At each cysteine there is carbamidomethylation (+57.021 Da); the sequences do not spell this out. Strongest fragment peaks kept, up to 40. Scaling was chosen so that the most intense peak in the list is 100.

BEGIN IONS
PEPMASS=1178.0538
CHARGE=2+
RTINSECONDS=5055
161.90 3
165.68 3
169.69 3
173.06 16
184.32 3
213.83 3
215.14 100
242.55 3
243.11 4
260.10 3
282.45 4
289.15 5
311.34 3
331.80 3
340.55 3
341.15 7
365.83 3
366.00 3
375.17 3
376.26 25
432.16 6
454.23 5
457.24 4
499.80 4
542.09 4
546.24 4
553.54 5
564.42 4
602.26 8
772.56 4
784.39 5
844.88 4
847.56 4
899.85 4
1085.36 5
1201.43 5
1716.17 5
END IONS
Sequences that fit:
- [+43.0058]-EVCLGIDEFINQITTFGCPV (low, 40%)
Precursor neutral mass: 2354.093 Da
Assignments:
173.06 b1
215.14 y2
243.11 internal NQ
260.10 internal VC
375.17 y3
432.16 b3
457.24 internal NQIT
602.26 b5

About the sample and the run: Digestion protease: trypsin. How were the spectra acquired? On Q Exactive, using HCD.